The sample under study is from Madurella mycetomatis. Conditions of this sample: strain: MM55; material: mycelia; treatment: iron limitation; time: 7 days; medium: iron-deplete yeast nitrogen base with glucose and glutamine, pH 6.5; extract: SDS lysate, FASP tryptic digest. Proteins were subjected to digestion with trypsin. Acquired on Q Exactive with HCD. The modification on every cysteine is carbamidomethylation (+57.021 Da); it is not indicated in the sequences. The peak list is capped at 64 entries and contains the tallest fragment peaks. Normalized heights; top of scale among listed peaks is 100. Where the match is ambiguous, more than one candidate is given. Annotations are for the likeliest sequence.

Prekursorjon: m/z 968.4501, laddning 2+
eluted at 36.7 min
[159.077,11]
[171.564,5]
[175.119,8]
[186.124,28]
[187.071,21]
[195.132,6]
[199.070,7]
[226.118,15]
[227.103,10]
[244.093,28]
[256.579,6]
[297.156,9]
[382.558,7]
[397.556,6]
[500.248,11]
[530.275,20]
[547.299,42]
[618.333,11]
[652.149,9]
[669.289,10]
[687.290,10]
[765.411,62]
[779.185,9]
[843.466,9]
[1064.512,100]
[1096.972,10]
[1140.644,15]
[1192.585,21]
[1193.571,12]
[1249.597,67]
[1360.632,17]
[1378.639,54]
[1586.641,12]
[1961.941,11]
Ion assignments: 159.077 -> a2, 175.119 -> y1, 186.124 -> int GK, 187.071 -> b2, 226.118 -> int PQ, 244.093 -> b3, 297.156 -> int APQ, 530.275 -> y4-NH3, 547.299 -> y4, 618.333 -> y5, 669.289 -> b7-H2O, 687.290 -> b7, 765.411 -> y6, 1064.512 -> y9, 1192.585 -> y11, 1249.597 -> y12, 1360.632 -> y13-H2O, 1378.639 -> y13
Sequence: DAGEGKEGGAPSDFAPQFR - 0.90
PTMs: none
Theoretical neutral mass: 1934.8759 Da
Error: +5.0 ppm
Bond coverage: 10 of 18
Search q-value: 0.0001
Taxon: Madurella mycetomatis
Residues whose order the peaks leave open: D1-A2, E4-K6, G9-A10, P11-D13, P16-F18